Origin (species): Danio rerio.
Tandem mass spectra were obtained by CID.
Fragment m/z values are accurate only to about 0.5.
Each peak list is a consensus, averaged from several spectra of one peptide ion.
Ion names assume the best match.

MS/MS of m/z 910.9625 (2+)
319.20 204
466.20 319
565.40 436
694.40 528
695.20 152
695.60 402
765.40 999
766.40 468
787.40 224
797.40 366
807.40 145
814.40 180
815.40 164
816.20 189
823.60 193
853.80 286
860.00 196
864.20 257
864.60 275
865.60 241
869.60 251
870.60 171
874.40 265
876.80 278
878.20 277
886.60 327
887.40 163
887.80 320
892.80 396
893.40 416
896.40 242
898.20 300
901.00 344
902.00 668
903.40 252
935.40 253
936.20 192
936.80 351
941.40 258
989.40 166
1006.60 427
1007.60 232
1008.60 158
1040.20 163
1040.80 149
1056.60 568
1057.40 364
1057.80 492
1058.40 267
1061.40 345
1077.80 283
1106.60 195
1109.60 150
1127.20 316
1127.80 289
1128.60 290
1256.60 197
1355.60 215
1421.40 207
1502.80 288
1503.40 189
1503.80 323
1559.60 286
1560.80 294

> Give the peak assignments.
319.20 y3, 466.20 y4, 565.40 y5, 694.40 y6, 765.40 y7, 766.40 y7 M+1, 787.40 a7, 797.40 b7-18, 864.60 y8, 886.60 b8, 887.40 b8 M+1, 902.00 prec-18(2+), 1006.60 y10, 1007.60 y10 M+1, 1056.60 b10, 1057.40 b10 M+1, 1109.60 b11-18, 1256.60 b12, 1355.60 b13, 1502.80 b14

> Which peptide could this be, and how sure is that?
VWDISDVAAVAEVFGSR (99%)

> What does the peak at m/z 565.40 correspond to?
It is y5 at m/z 565.40: the last 5 residues (VFGSR), charge 1+.